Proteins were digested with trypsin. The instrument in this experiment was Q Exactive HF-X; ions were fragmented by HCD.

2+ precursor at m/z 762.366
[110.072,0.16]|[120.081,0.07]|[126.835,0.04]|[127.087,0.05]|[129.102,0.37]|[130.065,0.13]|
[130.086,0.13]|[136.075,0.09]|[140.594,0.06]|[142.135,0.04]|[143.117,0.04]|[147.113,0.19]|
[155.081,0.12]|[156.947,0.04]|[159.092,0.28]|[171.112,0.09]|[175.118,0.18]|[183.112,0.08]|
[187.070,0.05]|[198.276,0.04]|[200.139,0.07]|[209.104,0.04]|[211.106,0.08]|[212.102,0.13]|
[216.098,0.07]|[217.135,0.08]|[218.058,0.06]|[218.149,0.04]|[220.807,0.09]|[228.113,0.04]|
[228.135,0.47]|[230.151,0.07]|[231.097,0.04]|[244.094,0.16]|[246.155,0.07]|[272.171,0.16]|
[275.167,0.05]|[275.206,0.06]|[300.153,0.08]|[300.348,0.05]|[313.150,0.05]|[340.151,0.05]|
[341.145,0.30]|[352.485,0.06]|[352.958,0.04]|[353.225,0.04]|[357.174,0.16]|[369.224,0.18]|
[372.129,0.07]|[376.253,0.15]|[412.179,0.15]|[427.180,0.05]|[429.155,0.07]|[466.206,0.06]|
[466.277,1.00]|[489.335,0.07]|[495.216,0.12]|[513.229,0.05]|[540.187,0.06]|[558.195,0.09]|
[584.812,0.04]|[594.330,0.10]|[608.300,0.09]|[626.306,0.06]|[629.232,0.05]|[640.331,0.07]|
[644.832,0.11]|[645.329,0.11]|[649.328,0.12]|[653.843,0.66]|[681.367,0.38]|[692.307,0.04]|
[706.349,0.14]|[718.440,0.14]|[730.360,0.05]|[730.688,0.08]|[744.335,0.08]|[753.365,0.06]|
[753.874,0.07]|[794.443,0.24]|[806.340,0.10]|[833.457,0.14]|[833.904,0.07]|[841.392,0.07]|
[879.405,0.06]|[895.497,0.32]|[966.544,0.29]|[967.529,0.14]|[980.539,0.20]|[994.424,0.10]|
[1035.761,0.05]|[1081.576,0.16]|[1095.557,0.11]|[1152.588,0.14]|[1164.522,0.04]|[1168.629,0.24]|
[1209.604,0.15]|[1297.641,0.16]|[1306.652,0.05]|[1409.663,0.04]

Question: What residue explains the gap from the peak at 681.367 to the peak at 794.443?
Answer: The distance between the peaks is 113.076, which fits the residue mass of leucine or isoleucine (L/I), 113.084.

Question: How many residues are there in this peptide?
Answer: Peptide length = 16 residues.

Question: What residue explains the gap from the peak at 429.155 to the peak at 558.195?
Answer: The distance between the peaks is 129.040, which fits the residue mass of glutamate (E), 129.043.

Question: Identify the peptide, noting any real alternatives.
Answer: GGCPGGEATLSQPPPR
ID confidence: 0.99

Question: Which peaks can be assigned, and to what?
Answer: 175.118 is y1 | 212.102 is int. PGG | 218.058 is b3 | 272.171 is y2 | 313.150 is int. SQP | 341.145 is int. PGGE | 369.224 is y3 | 372.129 is b5 | 412.179 is int. PGGEA | 429.155 is b6 | 466.277 is y4 | 513.229 is int. PGGEAT | 540.187 is b7-H2O | 558.195 is b7 | 594.330 is y5 | 629.232 is b8 | 644.832 is y13-H2O++ | 645.329 is y13-NH3++ | 653.843 is y13++ | 681.367 is y6 | 753.365 is precursor-H2O++ | 794.443 is y7 | 895.497 is y8 | 966.544 is y9 | 1152.588 is y11 | 1209.604 is y12 | 1306.652 is y13 | 1409.663 is y14
Probably mixed in: LNESTFDTQITKK, charge 2, m/z 762.90; its peaks: 147.113 is y1 | 228.135 is b2 | 275.206 is y2 | 357.174 is b3 | 376.253 is y3 | 489.335 is y4 | 718.440 is y6 | 980.539 is y8